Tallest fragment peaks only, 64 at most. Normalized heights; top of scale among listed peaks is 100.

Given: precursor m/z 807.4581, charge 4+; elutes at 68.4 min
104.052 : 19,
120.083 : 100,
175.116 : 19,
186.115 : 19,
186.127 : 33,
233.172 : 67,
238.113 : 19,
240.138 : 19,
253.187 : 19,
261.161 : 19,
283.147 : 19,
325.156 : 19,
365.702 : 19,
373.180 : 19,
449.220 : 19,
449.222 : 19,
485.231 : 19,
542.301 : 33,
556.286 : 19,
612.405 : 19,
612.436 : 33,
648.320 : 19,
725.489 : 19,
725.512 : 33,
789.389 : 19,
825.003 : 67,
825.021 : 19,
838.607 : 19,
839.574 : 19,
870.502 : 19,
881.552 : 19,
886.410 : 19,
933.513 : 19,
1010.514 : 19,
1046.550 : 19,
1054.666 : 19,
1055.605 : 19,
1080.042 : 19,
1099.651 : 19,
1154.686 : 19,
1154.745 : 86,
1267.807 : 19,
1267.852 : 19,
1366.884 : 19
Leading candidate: IFMGLPASSAAAGSGFIPANVLTSQILPVIKR (90%)
PTMs: none
Precursor error: +2.6 ppm
Bonds covered: 13 of 31
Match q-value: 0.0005
Precursor neutral mass: 3225.803 Da
Order not shown by the fragments: I1-F2, M3-G4, L5-A11, G13-F16, P18-N20, T23-Q25, P28-K31
Peak labels:
F immonium	120.083
y10	1154.745
a2	233.172
y15 2+	825.003
y6	725.512
M immonium	104.052
y1	175.116
b2	261.161
b4	449.222
PASSAA internal	485.231
y5	612.405
y7	838.607
y16 2+	881.552
b11	1046.550
y20 2+	1055.605
y11	1267.807
y12	1366.884

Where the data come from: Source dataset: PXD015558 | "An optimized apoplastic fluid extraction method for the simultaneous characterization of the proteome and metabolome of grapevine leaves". The analysed material came from Vitis vinifera. Conditions of this sample: material: leaf apoplastic fluid; extract: apoplastic proteins, methanol/ammonium acetate precipitated, in-gel trypsin digest. Cleavage enzyme: trypsin. These spectra were measured on TripleTOF 6600.